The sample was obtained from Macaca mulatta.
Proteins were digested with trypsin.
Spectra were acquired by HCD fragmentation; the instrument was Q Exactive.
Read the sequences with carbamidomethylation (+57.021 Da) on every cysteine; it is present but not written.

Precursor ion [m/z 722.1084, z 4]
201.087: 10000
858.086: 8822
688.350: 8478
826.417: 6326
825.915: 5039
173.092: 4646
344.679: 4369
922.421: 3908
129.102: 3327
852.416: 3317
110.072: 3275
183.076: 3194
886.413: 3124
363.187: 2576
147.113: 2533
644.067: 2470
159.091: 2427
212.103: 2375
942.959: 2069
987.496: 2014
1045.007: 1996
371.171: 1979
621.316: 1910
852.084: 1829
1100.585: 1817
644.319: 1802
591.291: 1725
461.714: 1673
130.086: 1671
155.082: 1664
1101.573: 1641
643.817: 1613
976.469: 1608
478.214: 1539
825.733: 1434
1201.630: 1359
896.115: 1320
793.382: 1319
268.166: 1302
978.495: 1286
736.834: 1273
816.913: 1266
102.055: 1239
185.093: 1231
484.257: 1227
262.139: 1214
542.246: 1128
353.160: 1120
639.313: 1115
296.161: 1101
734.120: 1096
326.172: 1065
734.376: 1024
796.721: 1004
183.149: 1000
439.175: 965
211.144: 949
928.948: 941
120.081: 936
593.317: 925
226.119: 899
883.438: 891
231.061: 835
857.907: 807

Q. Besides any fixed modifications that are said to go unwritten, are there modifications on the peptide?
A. No modification to report.

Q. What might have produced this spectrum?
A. EALPSWLHWDPQSHTLEGLPLDTDK
Match confidence: almost certain
Other contenders: none close

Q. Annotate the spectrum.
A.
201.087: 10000 [b2]
858.086: 8822 [y22^3+]
688.350: 8478 [y6]
826.417: 6326 [y15^2+ isotope]
825.915: 5039 [y15^2+]
173.092: 4646 [a2]
344.679: 4369 [y6^2+]
922.421: 3908 [?]
129.102: 3327 [y1-H2O]
852.416: 3317 [?]
110.072: 3275 [immonium H]
183.076: 3194 [b2-H2O]
886.413: 3124 [?]
363.187: 2576 [y3]
147.113: 2533 [y1]
644.067: 2470 [y22^4+ isotope]
159.091: 2427 [immonium W]
212.103: 2375 [?]
942.959: 2069 [?]
987.496: 2014 [y9]
1045.007: 1996 [y18^2+]
371.171: 1979 [PSW internal]
621.316: 1910 [PSWLH internal]
852.084: 1829 [?]
1100.585: 1817 [y10]
644.319: 1802 [y22^4+ 2nd isotope]
591.291: 1725 [y5]
461.714: 1673 [?]
130.086: 1671 [y1-NH3]
155.082: 1664 [?]
1101.573: 1641 [?]
643.817: 1613 [y22^4+]
976.469: 1608 [y17^2+]
478.214: 1539 [y4]
825.733: 1434 [y21^3+]
1201.630: 1359 [y11]
896.115: 1320 [?]
793.382: 1319 [?]
268.166: 1302 [GLP internal]
978.495: 1286 [?]
736.834: 1273 [?]
816.913: 1266 [y15-H2O^2+]
102.055: 1239 [a1]
185.093: 1231 [PS internal]
484.257: 1227 [LPSW internal]
262.139: 1214 [y2]
542.246: 1128 [PLDTD internal]
353.160: 1120 [PSW-H2O internal]
639.313: 1115 [?]
296.161: 1101 [b3-H2O]
734.120: 1096 [?]
326.172: 1065 [PLD internal]
734.376: 1024 [?]
796.721: 1004 [y20^3+]
183.149: 1000 [LP-CO internal]
439.175: 965 [HWD internal]
211.144: 949 [LP internal]
928.948: 941 [?]
120.081: 936 [?]
593.317: 925 [?]
226.119: 899 [PQ internal]
883.438: 891 [y16^2+]
231.061: 835 [?]
857.907: 807 [?]